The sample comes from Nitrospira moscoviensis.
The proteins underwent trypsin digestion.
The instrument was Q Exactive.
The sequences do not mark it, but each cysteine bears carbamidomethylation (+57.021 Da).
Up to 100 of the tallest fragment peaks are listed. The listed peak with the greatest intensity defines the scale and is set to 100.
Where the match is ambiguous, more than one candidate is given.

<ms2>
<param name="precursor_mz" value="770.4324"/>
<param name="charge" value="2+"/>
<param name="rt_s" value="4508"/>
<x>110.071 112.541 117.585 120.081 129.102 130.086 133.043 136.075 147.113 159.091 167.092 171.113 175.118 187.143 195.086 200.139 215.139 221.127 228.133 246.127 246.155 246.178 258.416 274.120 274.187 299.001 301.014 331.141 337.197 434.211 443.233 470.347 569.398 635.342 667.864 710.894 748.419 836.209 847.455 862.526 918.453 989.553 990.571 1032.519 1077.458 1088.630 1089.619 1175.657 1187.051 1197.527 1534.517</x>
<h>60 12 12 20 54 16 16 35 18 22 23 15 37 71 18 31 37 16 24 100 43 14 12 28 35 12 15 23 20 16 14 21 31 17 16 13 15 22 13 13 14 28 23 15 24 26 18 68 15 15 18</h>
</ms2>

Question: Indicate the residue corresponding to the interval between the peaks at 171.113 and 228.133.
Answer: The residue matching the gap of 57.020 is glycine (G), residue mass 57.021.

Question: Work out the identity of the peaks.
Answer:
- 175.118: y(1)+
- 246.155: y(2)+
- 635.342: y(5)+
- 748.419: y(6)+
- 989.553: y(8)+
- 1088.630: y(9)+
- 1175.657: y(10)+
- 171.113: b(2)+
- 228.133: b(3)+
- 434.211: b(5)-H2O+
- 200.139: a(3)+
- 110.071: imm H
- 120.081: imm F

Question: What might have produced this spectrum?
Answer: GLGHSVQLLFLEAR (99%)

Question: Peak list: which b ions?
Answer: b2 and b3.